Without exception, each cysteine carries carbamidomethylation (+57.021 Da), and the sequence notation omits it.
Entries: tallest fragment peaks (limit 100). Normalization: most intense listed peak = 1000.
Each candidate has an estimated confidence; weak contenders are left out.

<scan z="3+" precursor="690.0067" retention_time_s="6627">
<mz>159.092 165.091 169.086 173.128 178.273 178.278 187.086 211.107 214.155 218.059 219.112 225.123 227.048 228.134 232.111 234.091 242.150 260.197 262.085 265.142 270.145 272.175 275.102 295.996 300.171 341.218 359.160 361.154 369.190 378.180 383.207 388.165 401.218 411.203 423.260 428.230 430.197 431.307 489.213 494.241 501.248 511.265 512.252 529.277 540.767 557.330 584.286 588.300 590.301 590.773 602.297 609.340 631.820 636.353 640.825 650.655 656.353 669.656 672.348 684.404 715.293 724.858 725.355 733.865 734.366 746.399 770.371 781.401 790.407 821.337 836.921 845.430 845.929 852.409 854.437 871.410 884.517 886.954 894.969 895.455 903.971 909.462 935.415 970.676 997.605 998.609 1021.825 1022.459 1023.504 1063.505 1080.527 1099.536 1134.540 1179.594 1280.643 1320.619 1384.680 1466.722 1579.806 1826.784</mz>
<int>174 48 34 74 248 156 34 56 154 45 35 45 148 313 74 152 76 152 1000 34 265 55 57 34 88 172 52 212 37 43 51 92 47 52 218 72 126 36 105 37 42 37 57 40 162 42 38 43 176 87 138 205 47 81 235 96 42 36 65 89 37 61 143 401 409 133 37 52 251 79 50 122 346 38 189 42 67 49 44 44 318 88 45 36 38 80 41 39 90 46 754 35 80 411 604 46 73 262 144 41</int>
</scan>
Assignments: 260.20 is y_2 +LK | 423.26 is y_3 +Y | 609.34 is y_4 +W | 746.40 is y_5 +H | 909.46 is y_6 +Y | 1023.50 is y_7 +N | 512.25 is y_7^2+ | 1080.53 is y_8 +G | 540.77 is y_8^2+ | 1179.59 is y_9 +V | 590.30 is y_9^2+ | 1280.64 is y_10 +T | 640.83 is y_10^2+ | 1466.72 is y_11 +W | 733.87 is y_11^2+ | 1579.81 is y_12 +L | 790.41 is y_12^2+ | 854.44 is y_13^2+ +Q | 903.97 is y_14^2+ +V | 262.09 is b_2 +TC | 361.15 is b_3 +V | 489.21 is b_4 +Q | 602.30 is b_5 +L | 1063.51 is y_8-NH3 | 631.82 is y_10-H2O^2+ | 724.86 is y_11-H2O^2+ | 725.36 is y_11-NH3^2+ | 781.40 is y_12-H2O^2+ | 845.43 is y_13-H2O^2+ | 845.93 is y_13-NH3^2+ | 894.97 is y_14-H2O^2+ | 895.46 is y_14-NH3^2+ | 584.29 is b_5-H2O | 770.37 is b_6-H2O | 871.41 is b_7-H2O | 234.09 is a_2 | 214.16 is internal-QL-CO | 228.13 is internal-VQ | 242.15 is internal-QL | 272.18 is internal-LW-CO | 300.17 is internal-LW | 341.22 is internal-VQL | 383.21 is internal-LWT-H2O | 388.17 is internal-CVQ | 401.22 is internal-LWT | 428.23 is internal-QLW | 501.25 is internal-CVQL | 529.28 is internal-QLWT | 159.09 is immonium W | 734.37 is y_11^2+ 13C
Candidate: TCVQLWTVGNYHWYLK (very strong, 99%)
Mods: only the fixed ones; Elemental formula: C98H138N24O24S; Explained intensity: 74%; Backbone bonds with an ion: 13 of 15; Species: Homo sapiens; Observed mass: 2066.998 Da; Order not shown by the fragments: T1-C2, L15-K16

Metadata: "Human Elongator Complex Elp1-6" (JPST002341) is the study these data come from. Species: Homo sapiens. Experimental condition: material: purified recombinant Elongator complex ELP1-6 (expressed in insect cells); treatment: sulfo-SDA photo-crosslinking; extract: tryptic peptides of crosslinked complex gel band; fraction: size exclusion fraction 12. The protease used was trypsin. Instrument used: Orbitrap Fusion Lumos.